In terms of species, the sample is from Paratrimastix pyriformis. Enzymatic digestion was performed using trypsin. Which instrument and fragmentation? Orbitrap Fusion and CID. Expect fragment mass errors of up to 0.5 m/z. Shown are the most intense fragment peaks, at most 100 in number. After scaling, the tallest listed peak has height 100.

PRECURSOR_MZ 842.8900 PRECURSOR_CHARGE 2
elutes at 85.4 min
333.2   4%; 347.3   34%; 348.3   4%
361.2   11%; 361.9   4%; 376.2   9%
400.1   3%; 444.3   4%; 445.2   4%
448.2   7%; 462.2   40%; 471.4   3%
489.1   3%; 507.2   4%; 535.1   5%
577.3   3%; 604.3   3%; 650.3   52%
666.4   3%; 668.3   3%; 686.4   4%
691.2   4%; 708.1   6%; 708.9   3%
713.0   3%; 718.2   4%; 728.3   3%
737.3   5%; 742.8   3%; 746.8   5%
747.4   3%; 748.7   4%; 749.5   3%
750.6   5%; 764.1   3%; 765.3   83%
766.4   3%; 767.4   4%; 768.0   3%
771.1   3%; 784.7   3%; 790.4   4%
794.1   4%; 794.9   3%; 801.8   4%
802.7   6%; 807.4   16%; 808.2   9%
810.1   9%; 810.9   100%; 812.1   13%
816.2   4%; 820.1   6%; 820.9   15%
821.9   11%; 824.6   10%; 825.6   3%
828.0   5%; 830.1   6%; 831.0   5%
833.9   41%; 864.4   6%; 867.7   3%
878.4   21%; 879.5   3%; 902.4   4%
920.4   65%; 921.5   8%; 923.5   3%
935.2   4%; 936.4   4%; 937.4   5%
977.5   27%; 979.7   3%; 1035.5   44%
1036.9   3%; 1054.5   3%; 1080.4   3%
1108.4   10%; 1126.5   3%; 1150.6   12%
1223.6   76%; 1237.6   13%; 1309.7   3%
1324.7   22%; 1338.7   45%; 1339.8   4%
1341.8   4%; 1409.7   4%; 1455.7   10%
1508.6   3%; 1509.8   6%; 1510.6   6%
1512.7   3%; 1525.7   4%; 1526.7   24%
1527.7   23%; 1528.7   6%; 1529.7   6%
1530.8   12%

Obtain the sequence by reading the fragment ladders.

Since the precursor at m/z 842.8900 has charge 2+, its neutral mass is 1683.765 Da.

The y ions, taken from the C-terminus, build up from water plus a proton (19.018):
y(n) 347.3: +328.3 = a gap, not read here
y(n) 462.2: +114.9 = D
y(n) 577.3: +115.1 = D
y(n) 807.4: +230.1 = a gap that could be D + D, or E + T, or M + V
y(n) 920.4: +113.0 = L/I
y(n) 1035.5: +115.1 = D
y(n) 1150.6: +115.1 = D
y(n) 1237.6: +87.0 = S
y(n) 1324.7: +87.1 = S
Gap between the last y ion and the whole peptide (MH+): 360.1 = M with the terminal +229.16

The b ions, taken from the N-terminus, build up from a proton (1.007):
b1 361.2: +360.2 = M with the terminal +229.16
b2 448.2: +87.0 = S
b4 650.3: +202.1 = a gap that could be A + M, or D + S, or T + T
b5 765.3: +115.0 = D
b6 878.4: +113.1 = L/I
b7 977.5: +99.1 = V
b8 1108.4: +130.9 = M
b9 1223.6: +115.2 = D
b10 1338.7: +115.1 = D
b11 1409.7: +71.0 = A
b12 1510.6: +100.9 = T
Mass difference, last b ion to MH+ minus H2O: 156.2 = R

The matched sequence, (tmt)-MSSDDIVMDDATR, has a theoretical mass of 1683.765 Da. These steps cannot tell L from I.

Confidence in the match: confident
Ion assignments: 333.2 -> a1, 347.3 -> y3, 361.2 -> b1, 444.3 -> y4-18, 448.2 -> b2, 462.2 -> y4, 507.2 -> a3, 577.3 -> y5, 650.3 -> b4, 737.3 -> a5, 765.3 -> b5, 766.4 -> b5 M+1, 790.4 -> y7-17, 807.4 -> y7, 808.2 -> y7 M+1, 833.9 -> precursor-18^2, 878.4 -> b6, 879.5 -> b6 M+1, 902.4 -> y8-18, 920.4 -> y8, 921.5 -> y8 M+1, 977.5 -> b7, 1035.5 -> y9, 1108.4 -> b8, 1150.6 -> y10, 1223.6 -> b9, 1237.6 -> y11, 1324.7 -> y12, 1338.7 -> b10, 1339.8 -> b10 M+1, 1409.7 -> b11, 1510.6 -> b12